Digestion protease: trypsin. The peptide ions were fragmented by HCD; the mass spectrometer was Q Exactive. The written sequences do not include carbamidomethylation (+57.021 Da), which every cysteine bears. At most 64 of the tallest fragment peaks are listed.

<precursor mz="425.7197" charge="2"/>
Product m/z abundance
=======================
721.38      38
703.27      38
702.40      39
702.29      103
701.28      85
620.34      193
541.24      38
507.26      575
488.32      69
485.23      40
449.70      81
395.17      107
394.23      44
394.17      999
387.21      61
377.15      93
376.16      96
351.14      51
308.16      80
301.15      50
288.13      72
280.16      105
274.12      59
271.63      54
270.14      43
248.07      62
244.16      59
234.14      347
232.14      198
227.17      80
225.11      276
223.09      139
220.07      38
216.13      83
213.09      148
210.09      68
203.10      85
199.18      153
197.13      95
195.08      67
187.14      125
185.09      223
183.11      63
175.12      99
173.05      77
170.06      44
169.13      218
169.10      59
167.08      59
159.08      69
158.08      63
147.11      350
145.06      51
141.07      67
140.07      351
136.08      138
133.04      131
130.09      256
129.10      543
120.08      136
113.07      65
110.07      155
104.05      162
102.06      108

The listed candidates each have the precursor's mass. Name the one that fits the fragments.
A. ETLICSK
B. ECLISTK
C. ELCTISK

Option A.

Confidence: 0.99
Fragment ions:
a1 102.06
y1-H2O 129.10
y1-NH3 130.09
imm C(cam) 133.04
y1 147.11
a2 203.10
b2-H2O 213.09
y2-H2O 216.13
y2 234.14
y3-H2O 376.16
y3-NH3 377.15
LIC internal 387.21
y3 394.17
y4 507.26
y5 620.34
y6 721.38